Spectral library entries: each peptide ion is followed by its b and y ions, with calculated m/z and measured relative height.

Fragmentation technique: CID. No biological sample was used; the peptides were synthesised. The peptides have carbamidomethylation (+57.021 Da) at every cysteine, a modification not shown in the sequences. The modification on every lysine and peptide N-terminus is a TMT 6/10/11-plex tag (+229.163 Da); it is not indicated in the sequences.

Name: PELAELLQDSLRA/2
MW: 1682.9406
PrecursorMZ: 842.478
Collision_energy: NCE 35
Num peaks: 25
345.182 26 y6(2+)
359.240 26 y3
446.272 565 y4
456.266 394 b2
458.267 13 y8(2+)
561.299 79 y5
569.350 223 b3
614.848 26 y11(2+)
640.387 263 b4
679.370 26 y12(2+)
689.358 131 y6
769.429 565 b5
797.954 723 b12(2+)
802.442 762 y7
882.513 999 b6
915.526 381 y8
995.597 342 b7
1044.568 197 y9
1115.605 302 y10
1123.656 145 b8
1228.690 329 y11
1238.683 710 b9
1325.715 66 b10
1357.732 53 y12
1438.799 26 b11

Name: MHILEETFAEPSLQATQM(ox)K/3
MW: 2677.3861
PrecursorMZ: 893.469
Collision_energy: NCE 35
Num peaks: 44
376.276 210 y1
376.712 30 y4(2+)
427.244 50 b5(2+)
476.260 30 y6(2+)
491.765 20 b6(2+)
498.270 30 b2
523.311 250 y2
542.289 100 b7(2+)
576.318 10 y8(2+)
611.354 50 b3
615.823 300 b8(2+)
624.845 709 y9(2+)
651.370 709 y3
689.366 150 y10(2+)
715.863 999 b10(2+)
724.438 80 b4
752.417 340 y4
764.389 120 b11(2+)
798.419 30 y12(2+)
807.905 140 b12(2+)
823.455 430 y5
848.943 60 y13(2+)
853.480 50 b5
864.447 190 b13(2+)
913.464 20 y14(2+)
928.477 509 b14(2+)
951.513 260 y6
963.995 719 b15(2+)
982.523 60 b6
1014.519 350 b16(2+)
1034.527 30 y16(2+)
1064.597 80 y7
1078.548 400 b17(2+)
1083.571 70 b7
1091.069 10 y17(2+)
1152.066 529 b18(2+)
1159.599 10 y18(2+)
1230.639 160 b8
1248.682 959 y9
1301.676 140 b9
1377.724 110 y10
1430.719 619 b10
1448.762 60 y11
1727.888 10 b13

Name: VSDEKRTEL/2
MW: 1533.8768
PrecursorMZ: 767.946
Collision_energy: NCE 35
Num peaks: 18
329.239 100 b1
416.271 60 b2
438.279 90 y5(2+)
502.801 470 y6(2+)
509.303 30 b5(2+)
518.293 40 y4
531.298 819 b3
560.314 40 y7(2+)
587.353 220 b6(2+)
603.830 60 y8(2+)
637.877 80 b7(2+)
660.340 390 b4
702.398 999 b8(2+)
875.551 490 y5
1004.594 649 y6
1017.598 40 b5
1119.621 40 y7
1206.653 210 y8

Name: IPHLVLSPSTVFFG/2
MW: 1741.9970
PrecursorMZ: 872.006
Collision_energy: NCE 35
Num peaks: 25
343.254 60 b1
370.176 10 y3
495.321 50 b7(2+)
543.847 20 b8(2+)
570.292 10 y5
577.366 20 b3
587.363 20 b9(2+)
637.887 110 b10(2+)
652.356 30 y12(2+)
657.324 30 y6
687.421 330 b11(2+)
690.450 80 b4
754.377 140 y7
760.956 999 b12(2+)
789.518 150 b5
834.490 300 b13(2+)
841.409 160 y8
902.602 210 b6
954.493 30 y9
989.635 190 b7
1053.562 20 y10
1173.719 20 b9
1274.767 10 b10
1373.835 50 b11
1400.757 30 y13